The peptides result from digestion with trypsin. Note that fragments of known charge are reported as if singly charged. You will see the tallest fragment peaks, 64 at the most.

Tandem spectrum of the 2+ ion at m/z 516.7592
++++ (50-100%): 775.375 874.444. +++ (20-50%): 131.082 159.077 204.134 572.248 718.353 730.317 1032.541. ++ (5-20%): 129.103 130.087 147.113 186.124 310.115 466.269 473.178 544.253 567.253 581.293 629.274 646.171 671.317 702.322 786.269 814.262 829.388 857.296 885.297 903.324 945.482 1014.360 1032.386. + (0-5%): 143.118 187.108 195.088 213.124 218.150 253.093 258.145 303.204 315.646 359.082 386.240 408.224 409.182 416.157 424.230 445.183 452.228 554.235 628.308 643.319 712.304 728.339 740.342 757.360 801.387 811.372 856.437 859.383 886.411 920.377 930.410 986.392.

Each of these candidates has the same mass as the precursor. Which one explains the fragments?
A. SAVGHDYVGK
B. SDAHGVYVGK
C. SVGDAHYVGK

A (SAVGHDYVGK).

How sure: confident, 99%
Matched peaks: 129.10 [y1-H2O], 130.09 [y1-NH3], 131.08 [a2], 147.11 [y1], 159.08 [b2], 186.12 [y2-H2O], 187.11 [y2-NH3], 195.09 [int. GH], 204.13 [y2], 253.09 [int. HD], 258.15 [b3], 303.20 [y3], 310.12 [int. GHD], 409.18 [int. VGHD], 416.16 [int. HDY], 424.23 [a5], 452.23 [b5], 466.27 [y4], 473.18 [int. GHDY], 567.25 [b6], 581.29 [y5], 702.32 [a7], 712.30 [b7-H2O], 718.35 [y6], 730.32 [b7], 757.36 [y7-H2O], 775.38 [y7], 801.39 [a8], 811.37 [b8-H2O], 829.39 [b8], 856.44 [y8-H2O], 874.44 [y8], 886.41 [b9], 945.48 [y9]